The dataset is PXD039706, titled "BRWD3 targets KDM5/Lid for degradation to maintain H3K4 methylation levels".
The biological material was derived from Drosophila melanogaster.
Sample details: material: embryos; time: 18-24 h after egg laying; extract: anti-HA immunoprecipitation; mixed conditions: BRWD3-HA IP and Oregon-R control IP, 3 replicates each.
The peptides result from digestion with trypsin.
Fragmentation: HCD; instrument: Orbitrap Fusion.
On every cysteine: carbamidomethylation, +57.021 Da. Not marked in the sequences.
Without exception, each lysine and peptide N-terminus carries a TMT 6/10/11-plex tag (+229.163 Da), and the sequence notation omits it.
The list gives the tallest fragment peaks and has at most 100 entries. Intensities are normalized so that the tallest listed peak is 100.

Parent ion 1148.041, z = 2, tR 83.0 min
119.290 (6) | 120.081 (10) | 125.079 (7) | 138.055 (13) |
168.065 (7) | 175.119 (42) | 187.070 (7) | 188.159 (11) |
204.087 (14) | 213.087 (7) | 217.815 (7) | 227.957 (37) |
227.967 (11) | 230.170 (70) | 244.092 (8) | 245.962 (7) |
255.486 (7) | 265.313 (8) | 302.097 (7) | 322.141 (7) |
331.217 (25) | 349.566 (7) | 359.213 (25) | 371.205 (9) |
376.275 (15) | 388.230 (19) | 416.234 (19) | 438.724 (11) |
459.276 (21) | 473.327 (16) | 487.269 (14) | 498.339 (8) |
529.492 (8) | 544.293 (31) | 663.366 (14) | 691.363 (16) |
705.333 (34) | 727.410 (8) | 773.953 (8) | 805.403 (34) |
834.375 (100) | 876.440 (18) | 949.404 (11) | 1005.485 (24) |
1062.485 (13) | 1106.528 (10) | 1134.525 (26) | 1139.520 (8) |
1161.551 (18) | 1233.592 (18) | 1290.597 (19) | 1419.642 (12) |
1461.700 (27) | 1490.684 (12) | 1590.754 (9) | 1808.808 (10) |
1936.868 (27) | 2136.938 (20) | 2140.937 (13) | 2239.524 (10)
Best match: EGAGFNAEEVIDEGMENVR, 99%
Mods: only the fixed ones
Molecular formula: C93[13C]4H152N25[15N]O36S
Calculated mass: 2294.0688 Da
Cleavages seen: 15 of 18
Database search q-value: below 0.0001
Species: Drosophila melanogaster
Measured neutral mass: 2294.067 Da
Fragment annotation:
* 120.081 = immonium F
* 175.119 = y(1)
* 187.070 = int. EG
* 230.170 = whole tag
* 244.092 = int. EN
* 302.097 = int. DEG
* 331.217 = a(1)
* 359.213 = b(1)
* 371.205 = y(3)-NH3
* 388.230 = y(3)
* 416.234 = b(2)
* 459.276 = a(3)
* 487.269 = b(3)
* 544.293 = b(4)
* 663.366 = a(5)
* 691.363 = b(5)
* 705.333 = y(6)
* 805.403 = b(6)
* 834.375 = y(7)
* 876.440 = b(7)
* 949.404 = y(8)
* 1005.485 = b(8)
* 1062.485 = y(9)
* 1106.528 = a(9)
* 1134.525 = b(9)
* 1139.520 = p-NH3++
* 1161.551 = y(10)
* 1233.592 = b(10)
* 1290.597 = y(11)
* 1419.642 = y(12)
* 1461.700 = b(12)
* 1490.684 = y(13)
* 1590.754 = b(13)
* 1808.808 = y(16)
* 1936.868 = y(18)